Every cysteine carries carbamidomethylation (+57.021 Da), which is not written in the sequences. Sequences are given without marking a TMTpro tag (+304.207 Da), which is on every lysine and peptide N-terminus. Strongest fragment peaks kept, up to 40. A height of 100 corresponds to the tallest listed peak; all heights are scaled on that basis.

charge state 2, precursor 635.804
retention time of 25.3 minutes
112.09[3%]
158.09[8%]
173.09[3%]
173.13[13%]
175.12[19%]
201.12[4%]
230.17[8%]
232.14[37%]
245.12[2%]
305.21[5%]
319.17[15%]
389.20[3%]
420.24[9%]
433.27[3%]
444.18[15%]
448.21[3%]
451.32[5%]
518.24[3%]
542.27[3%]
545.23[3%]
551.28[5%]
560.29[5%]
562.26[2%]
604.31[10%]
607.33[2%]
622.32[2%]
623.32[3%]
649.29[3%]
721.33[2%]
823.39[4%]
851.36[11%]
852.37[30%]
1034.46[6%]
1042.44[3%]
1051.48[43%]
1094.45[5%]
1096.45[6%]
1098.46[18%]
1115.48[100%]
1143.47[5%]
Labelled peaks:
ion	m/z
y1	175.12
y3	319.17
y4	448.21
y5	562.26
y6	649.29
y8	851.36
b1	420.24
b2	551.28
b3	622.32
b5	823.39
y1-NH3	158.09
y2-NH3	245.12
y5-NH3	545.23
b3-H2O	604.31
Imm-R-NH3	112.09
cleaved tag	305.21
Best match: DMASNEGSR
Match confidence: 99%
Elemental formula: C43[13C]7H84N14[15N]2O20S
Backbone bonds with an ion: 7 of 8
Protein: RNA-binding protein 10 (Rbm10, Q99KG3)
Protein's organism: Mus musculus
Observed mass: 1269.593 Da
Order not shown by the fragments: G7-S8

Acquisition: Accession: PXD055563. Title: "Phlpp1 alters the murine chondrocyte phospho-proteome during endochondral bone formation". Species sampled: Mus musculus. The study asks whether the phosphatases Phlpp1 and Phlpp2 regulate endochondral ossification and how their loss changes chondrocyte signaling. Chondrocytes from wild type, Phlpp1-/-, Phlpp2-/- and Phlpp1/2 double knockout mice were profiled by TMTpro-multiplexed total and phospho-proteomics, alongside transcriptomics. The proteins were cleaved with trypsin. Data acquired on Orbitrap Fusion Lumos.